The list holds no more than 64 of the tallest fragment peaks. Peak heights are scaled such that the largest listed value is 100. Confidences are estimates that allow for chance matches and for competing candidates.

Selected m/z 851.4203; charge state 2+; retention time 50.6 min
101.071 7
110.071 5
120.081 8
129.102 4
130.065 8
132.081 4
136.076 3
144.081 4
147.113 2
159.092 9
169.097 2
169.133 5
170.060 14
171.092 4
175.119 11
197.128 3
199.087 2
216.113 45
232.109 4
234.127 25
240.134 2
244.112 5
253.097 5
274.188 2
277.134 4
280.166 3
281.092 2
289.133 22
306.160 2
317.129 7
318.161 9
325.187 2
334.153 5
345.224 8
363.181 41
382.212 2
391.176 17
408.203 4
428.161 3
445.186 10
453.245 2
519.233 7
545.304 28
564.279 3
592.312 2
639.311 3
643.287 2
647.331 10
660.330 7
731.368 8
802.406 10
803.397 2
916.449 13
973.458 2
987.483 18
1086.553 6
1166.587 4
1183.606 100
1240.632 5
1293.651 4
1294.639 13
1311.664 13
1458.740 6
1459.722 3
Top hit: [Carbamidomethyl]-WFQPVANAADAEAVR (good)
PTMs: carbamidomethylation on the N-terminus
Elemental formula: C76H112N22O23
Calculated monoisotopic mass: 1700.8271 Da
Bond coverage: 13 of 14
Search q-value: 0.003
Protein match: Insulin receptor substrate 4 (IRS4, O14654)
Position in protein: 1162-1176
Residues whose order the peaks leave open: A11-E12
Explained peaks: 1183.606: y12+, 216.113: a1+, 363.181: a2+, 545.304: y5+, 987.483: y10+, 391.176: b2+, 916.449: y9+, 1294.639: y13-NH3+, 1311.664: y13+, 175.119: y1+, 647.331: y13-H2O++, 802.406: y8+, 159.092: Imm-W, 731.368: y7+, 345.224: y3+, 120.081: Imm-F, 519.233: b3+, 660.330: y6+, 101.071: Imm-Q, 1086.553: y11+, 1458.740: y14+, 169.133: internal-PV-CO, 1166.587: y12-NH3+, 1293.651: y13-H2O+, 197.128: internal-PV, 325.187: internal-QPV, 453.245: internal-PVANA, 274.188: y2+, 592.312: y12++

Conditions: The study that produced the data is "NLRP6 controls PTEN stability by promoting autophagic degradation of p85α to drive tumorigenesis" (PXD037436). Biological source: Homo sapiens. The sample: treatment: Flag-p85α plasmid transfection; extract: anti-Flag immunoprecipitation, SDS-PAGE in-gel digest. Enzymatic digestion was performed using trypsin. MS/MS on Q Exactive, fragmentation by HCD.